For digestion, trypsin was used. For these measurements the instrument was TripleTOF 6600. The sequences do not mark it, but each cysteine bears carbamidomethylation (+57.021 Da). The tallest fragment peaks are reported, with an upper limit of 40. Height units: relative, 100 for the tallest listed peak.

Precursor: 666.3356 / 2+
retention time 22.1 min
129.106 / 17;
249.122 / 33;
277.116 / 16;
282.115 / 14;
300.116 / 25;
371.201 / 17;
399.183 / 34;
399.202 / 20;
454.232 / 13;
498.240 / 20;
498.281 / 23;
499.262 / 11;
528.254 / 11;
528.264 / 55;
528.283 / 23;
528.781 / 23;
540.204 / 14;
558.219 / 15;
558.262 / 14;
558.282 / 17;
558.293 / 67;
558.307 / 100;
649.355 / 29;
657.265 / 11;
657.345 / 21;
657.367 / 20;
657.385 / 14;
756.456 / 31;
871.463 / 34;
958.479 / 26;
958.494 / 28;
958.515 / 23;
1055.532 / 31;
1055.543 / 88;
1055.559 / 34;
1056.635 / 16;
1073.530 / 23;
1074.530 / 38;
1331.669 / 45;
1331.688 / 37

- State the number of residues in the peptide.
  The peptide is 12 residues long.

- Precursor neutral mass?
  First m/z − 1.00728, then × 2: 1330.657 Da.

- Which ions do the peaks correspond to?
  y5 at 558.29; y6 at 657.37; y7 at 756.46; y8 at 871.46; y9 at 958.49; y10 at 1055.54; y10²⁺ at 528.28; b2 at 277.12; b5-H2O at 558.22; a2 at 249.12; prec-H2O²⁺ at 657.35; prec at 1331.67; internal PSD at 300.12; internal PSDV at 399.18; y10²⁺ 13C at 528.78

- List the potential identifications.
  EFPSDVVPAQSR
Probability correct: 0.99

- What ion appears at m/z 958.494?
  Assignment for m/z 958.494: y9, i.e. the last 9 residues (SDVVPAQSR), charge 1+.